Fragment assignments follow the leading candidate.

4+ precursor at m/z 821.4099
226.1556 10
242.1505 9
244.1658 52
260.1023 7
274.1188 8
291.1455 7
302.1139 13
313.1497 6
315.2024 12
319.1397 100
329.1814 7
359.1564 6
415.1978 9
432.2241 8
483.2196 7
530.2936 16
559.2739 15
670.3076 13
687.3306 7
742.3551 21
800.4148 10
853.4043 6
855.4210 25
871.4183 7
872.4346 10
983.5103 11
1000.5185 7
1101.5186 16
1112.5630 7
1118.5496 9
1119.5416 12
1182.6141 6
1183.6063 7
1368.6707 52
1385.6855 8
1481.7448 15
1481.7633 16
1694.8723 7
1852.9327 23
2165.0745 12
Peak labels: no assignments
Shortlist: none found

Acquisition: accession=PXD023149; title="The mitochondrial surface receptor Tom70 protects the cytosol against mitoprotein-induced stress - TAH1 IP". Taxon: Saccharomyces cerevisiae. Sample conditions: material: cell lysate; extract: GFP-Trap immunoprecipitate. Protease used: trypsin. Instrument used: Q Exactive HF. These are deconvoluted peaks, so an ion of higher charge, the precursor included, can appear at its 1+ m/z.